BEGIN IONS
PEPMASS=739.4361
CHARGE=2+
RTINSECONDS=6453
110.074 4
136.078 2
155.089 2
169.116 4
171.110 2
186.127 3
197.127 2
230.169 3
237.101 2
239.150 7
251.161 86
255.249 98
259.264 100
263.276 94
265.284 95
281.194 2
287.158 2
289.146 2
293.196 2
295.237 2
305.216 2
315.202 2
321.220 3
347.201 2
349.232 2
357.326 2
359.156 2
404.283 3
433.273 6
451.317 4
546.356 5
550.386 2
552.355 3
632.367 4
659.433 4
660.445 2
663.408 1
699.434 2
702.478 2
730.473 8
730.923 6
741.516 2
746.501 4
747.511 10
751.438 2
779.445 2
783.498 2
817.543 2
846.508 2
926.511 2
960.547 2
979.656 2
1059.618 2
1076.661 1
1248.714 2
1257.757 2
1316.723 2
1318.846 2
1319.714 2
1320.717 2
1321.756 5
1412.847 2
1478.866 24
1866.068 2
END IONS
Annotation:
parent-NH3++ 730.92
b3+ 632.37
y1+ 451.32
y3+ 699.43
a4+ 751.44
y5+ 960.55
y4+ 846.51
b4+ 779.45
intact tag 305.22
y6+ 1059.62
b5+ 926.51
ID: (tmtpro)-NVNFFTK(tmtpro)
Est. probability: 80%
Could also be: none of these 20%
Observed mass: 1476.858 Da

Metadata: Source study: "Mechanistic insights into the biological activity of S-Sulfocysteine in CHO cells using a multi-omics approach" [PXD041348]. The sample analysed here came from Cricetulus griseus. Sample conditions: run type: fraction series; strain: CHO-K1 GS; material: cells; extract: tryptic peptides, high pH reversed-phase fraction; fraction: fraction 4. Proteins were digested with trypsin. Spectra from timsTOF Pro.